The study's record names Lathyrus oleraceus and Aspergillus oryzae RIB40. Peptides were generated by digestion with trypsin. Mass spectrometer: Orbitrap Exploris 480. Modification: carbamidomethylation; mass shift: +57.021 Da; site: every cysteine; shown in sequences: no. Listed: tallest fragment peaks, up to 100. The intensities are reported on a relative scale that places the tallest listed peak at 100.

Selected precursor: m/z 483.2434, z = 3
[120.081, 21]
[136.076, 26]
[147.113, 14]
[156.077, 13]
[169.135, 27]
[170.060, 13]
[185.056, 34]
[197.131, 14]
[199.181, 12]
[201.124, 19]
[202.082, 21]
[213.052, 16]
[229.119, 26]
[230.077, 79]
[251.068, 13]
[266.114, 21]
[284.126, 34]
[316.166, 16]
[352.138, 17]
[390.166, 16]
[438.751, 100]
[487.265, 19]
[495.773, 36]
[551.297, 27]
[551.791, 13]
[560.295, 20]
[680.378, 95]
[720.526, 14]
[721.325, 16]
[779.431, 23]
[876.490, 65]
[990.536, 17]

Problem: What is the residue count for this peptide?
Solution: 12 amino acid residues.

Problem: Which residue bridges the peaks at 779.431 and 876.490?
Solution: The gap equals 97.059 and corresponds to proline (P), which has a residue mass of 97.053.

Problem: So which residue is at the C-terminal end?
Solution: That is lysine (K).

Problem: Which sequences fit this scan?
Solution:
1) DNVENPVETFRK, probability 99%

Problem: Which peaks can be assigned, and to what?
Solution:
438.751 → y7++
680.378 → y5
230.077 → b2
876.490 → y7
495.773 → y8++
169.135 → int(PV-CO)
551.297 → y9-H2O++
229.119 → int(VE)
779.431 → y6
202.082 → a2
120.081 → immonium F
560.295 → y9++
487.265 → y8-NH3++
201.124 → int(VE-CO)
990.536 → y8
213.052 → b2-NH3
147.113 → y1
197.131 → int(PV)

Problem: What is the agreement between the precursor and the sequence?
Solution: The theoretical m/z is 483.2440, which gives an error of -1.3 ppm.

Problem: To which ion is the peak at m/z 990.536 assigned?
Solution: m/z 990.536 is identified as y8, representing the last 8 residues (NPVETFRK), charge 1+.

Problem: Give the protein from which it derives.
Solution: DNA, SC102 (AO090102000327, Q2UAM5, Aspergillus oryzae), residues 59 to 70.